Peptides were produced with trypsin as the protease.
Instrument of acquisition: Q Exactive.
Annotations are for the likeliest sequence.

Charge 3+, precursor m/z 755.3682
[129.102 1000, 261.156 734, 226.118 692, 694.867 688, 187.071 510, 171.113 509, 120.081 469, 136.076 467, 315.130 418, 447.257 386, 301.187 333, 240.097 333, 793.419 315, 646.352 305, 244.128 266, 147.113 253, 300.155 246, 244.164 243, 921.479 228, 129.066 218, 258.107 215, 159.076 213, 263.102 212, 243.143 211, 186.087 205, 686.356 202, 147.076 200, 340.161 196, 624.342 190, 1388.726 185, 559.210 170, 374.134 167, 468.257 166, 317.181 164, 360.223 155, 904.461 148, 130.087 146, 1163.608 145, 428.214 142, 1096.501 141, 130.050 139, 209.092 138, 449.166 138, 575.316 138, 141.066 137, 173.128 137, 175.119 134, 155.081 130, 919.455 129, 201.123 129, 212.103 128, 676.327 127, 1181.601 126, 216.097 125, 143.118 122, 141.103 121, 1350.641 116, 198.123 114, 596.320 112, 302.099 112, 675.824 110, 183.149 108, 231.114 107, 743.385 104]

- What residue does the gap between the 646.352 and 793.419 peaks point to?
  Observed difference: 147.067. Matching residue: phenylalanine (F). Residue mass: 147.068.

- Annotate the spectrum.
  * 147.113 = y1 +K
* 261.156 = y2 +N
* 360.223 = y3 +V
* 447.257 = y4 +S
* 575.316 = y5 +Q
* 646.352 = y6 +A
* 793.419 = y7 +F
* 921.479 = y8 +Q
* 1163.608 = y10 +NK
* 1388.726 = y12 +PQ
* 694.867 = y12++
* 171.113 = b2 +IG
* 300.155 = b3 +E
* 428.214 = b4 +Q
* 129.102 = y1-H2O
* 130.087 = y1-NH3
* 243.143 = y2-H2O
* 244.128 = y2-NH3
* 686.356 = y12-NH3++
* 143.118 = a2
* 302.099 = int DAD
* 315.130 = int GEQ
* 340.161 = int PQN
* 449.166 = int FDAD
* 468.257 = int PQNK
* 743.385 = int PQNKQF
* 120.081 = imm(F)

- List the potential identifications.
  IGEQFDADPQNKQFAQSVNK - 99%

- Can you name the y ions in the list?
  y1, y2, y3, y4, y5, y6, y7, y8, y10 and y12.

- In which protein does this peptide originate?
  Uncharacterized protein (AA0117_g10769, A0A177DVY5, Alternaria alternata), residues 461 to 480.

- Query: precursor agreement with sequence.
  The theoretical m/z is 755.3696, which gives an error of -1.8 ppm.